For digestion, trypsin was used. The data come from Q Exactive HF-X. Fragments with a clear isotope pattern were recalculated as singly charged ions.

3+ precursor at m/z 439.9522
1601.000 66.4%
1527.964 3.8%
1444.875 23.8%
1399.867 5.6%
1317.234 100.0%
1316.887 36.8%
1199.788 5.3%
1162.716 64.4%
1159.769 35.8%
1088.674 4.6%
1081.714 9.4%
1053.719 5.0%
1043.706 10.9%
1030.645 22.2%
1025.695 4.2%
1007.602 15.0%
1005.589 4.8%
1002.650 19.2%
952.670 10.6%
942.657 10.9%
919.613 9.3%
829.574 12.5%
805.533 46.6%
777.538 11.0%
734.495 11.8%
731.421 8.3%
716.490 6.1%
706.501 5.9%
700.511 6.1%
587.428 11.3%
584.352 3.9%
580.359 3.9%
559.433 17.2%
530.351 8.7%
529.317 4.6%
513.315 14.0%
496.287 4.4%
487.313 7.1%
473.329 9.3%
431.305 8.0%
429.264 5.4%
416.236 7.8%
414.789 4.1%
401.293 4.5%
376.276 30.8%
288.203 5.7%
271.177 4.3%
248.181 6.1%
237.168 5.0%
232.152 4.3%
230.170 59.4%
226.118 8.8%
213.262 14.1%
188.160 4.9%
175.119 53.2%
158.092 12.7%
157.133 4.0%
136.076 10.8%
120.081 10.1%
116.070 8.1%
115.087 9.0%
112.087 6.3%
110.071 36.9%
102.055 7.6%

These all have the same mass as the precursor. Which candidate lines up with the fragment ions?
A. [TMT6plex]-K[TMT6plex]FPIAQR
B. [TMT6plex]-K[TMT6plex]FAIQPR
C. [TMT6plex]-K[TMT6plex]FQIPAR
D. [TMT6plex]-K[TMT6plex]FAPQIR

Select D ([TMT6plex]-K[TMT6plex]FAPQIR). In terms of matched b and y ions, the counts are 5 for A, 7 for B, 5 for C and 9 for D.

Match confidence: 98%
Interpreted peaks: y(1) +R (175.119), y(2) +I (288.203), y(4) +PQ (513.315), y(5) +A (584.352), y(6) +F (731.421), b(1) +[TMT6plex]-K[TMT6plex] (587.428), b(2) +F (734.495), b(3) +A (805.533), b(5) +PQ (1030.645), y(1)-NH3 (158.092), y(2)-NH3 (271.177), y(4)-NH3 (496.287), b(2)-H2O (716.490), a(1) (559.433), a(2) (706.501), a(3) (777.538), a(5) (1002.650), R-NH3 immonium (112.087), F immonium (120.081), tag ion (230.170)